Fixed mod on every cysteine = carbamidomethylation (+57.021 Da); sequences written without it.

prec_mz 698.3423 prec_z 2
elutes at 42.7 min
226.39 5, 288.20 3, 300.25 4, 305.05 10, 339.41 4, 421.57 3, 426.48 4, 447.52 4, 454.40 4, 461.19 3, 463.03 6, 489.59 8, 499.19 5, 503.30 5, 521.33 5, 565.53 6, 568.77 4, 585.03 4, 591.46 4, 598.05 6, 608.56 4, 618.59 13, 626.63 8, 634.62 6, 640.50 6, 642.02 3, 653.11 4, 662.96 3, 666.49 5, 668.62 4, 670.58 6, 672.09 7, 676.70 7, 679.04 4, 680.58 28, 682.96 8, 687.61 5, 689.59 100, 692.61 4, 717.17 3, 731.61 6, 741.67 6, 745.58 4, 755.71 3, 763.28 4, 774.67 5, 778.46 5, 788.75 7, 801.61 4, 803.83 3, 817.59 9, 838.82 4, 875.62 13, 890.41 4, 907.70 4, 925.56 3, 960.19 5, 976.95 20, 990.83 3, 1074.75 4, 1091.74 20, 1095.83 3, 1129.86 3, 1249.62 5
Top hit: NW[+3.9949]DTSGLEGTALK (prob. 90%)
Calculated monoisotopic mass: 1394.6678 Da | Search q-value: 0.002
What each peak is:
226.39 5 = unknown, 288.20 3 = b2-NH3, 300.25 4 = unknown, 305.05 10 = b2, 339.41 4 = unknown, 421.57 3 = unknown, 426.48 4 = unknown, 447.52 4 = unknown, 454.40 4 = unknown, 461.19 3 = unknown, 463.03 6 = unknown, 489.59 8 = y5, 499.19 5 = unknown, 503.30 5 = b4-H2O, 521.33 5 = b4, 565.53 6 = unknown, 568.77 4 = unknown, 585.03 4 = unknown, 591.46 4 = b5-NH3, 598.05 6 = unknown, 608.56 4 = b5, 618.59 13 = y6, 626.63 8 = unknown, 634.62 6 = unknown, 640.50 6 = unknown, 642.02 3 = unknown, 653.11 4 = unknown, 662.96 3 = unknown, 666.49 5 = unknown, 668.62 4 = unknown, 670.58 6 = unknown, 672.09 7 = unknown, 676.70 7 = unknown, 679.04 4 = unknown, 680.58 28 = unknown, 682.96 8 = unknown, 687.61 5 = unknown, 689.59 100 = parent-H2O^2+, 692.61 4 = unknown, 717.17 3 = unknown, 731.61 6 = y7, 741.67 6 = unknown, 745.58 4 = unknown, 755.71 3 = unknown, 763.28 4 = unknown, 774.67 5 = unknown, 778.46 5 = b7, 788.75 7 = y8, 801.61 4 = unknown, 803.83 3 = unknown, 817.59 9 = unknown, 838.82 4 = unknown, 875.62 13 = y9, 890.41 4 = unknown, 907.70 4 = b8, 925.56 3 = unknown, 960.19 5 = unknown, 976.95 20 = y10, 990.83 3 = unknown, 1074.75 4 = y11-NH3, 1091.74 20 = y11, 1095.83 3 = unknown, 1129.86 3 = unknown, 1249.62 5 = b12

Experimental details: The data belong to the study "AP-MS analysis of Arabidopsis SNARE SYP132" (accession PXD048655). The sample analysed here came from Arabidopsis thaliana. Conditions of this sample: material: plasma membrane fraction, GFP-trap co-immunoprecipitate. The peptides come from proteins digested with trypsin. Spectra were recorded on LTQ Orbitrap Elite using CID fragmentation. Expect fragment mass errors of up to 0.5 m/z.